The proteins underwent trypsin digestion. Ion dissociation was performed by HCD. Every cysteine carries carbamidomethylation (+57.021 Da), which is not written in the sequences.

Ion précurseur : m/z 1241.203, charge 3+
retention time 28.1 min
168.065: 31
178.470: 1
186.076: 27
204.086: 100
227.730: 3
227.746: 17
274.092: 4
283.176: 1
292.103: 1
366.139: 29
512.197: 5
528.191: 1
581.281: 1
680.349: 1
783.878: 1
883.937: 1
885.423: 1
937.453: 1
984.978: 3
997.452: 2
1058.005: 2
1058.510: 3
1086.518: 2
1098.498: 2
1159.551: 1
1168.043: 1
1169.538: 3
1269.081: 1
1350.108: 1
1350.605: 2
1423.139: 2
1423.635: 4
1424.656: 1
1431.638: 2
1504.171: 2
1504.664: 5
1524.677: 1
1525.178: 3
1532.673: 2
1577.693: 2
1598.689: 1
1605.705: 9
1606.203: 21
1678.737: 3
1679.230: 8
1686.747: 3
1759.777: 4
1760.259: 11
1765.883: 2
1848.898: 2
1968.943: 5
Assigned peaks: 581.281 is y4; 680.349 is y5 +V; 997.452 is y8 +GME; 1098.498 is y9 +T; 1169.538 is y10 +A; 1086.518 is b11; 168.065 is HexNAc-2H2O; 186.076 is HexNAc-H2O; 204.086 is HexNAc; 366.139 is HexHexNAc; 512.197 is HexHexNAcFuc; 528.191 is Hex2HexNAc; 984.978 is Y1++; 1058.005 is Y1+Fuc++; 1159.551 is Y2+Fuc++; 1968.943 is Y1; 283.176 is int. PGK; 1058.510 is Y1+Fuc++ isotope
Match: ISPGKNATGMEVGWYR plus an N-glycan near 1956 Da; its composition is open
Match probability: 0.90